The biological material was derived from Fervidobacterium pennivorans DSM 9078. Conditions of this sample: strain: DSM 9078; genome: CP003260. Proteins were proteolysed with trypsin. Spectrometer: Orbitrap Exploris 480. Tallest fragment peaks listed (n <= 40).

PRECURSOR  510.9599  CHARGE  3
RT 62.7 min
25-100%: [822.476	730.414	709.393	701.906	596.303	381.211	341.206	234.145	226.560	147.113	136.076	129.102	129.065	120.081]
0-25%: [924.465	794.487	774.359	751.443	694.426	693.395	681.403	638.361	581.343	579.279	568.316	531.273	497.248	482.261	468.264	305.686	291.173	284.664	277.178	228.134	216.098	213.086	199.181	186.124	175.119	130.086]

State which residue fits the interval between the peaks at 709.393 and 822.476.
The spacing comes out at 113.083. That corresponds to leucine or isoleucine (L/I), residue mass 113.084.

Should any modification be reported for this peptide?
Negative.

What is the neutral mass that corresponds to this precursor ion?
The expression (m/z − 1.00728) × 3 evaluates to 1529.858 Da.

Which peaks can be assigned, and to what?
147.11 -> y1 | 234.15 -> y2 | 381.21 -> y3 | 482.26 -> y4 | 596.30 -> y5 | 701.91 -> y12²⁺ | 730.41 -> y13²⁺ | 129.07 -> b2 | 497.25 -> b5 | 709.39 -> b7 | 822.48 -> b8 | 129.10 -> y1-H2O | 130.09 -> y1-NH3 | 693.40 -> y12-NH3²⁺ | 681.40 -> a7 | 794.49 -> a8 | 213.09 -> internal PD | 216.10 -> internal NT | 228.13 -> internal LN | 581.34 -> internal PDRVI | 694.43 -> internal PDRVIL | 120.08 -> imm F

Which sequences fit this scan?
AGPDRVILLNTFSK
Confidence in the match: very strong
Competing matches: none found

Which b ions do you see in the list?
b2, b5, b7 and b8.

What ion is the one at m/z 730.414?
The peak at m/z 730.414 is y13²⁺: the last 13 residues (GPDRVILLNTFSK), charge 2+.

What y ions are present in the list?
y1, y2, y3, y4, y5, y12 and y13.

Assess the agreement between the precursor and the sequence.
Calculated m/z: 510.9595; error: +0.8 ppm.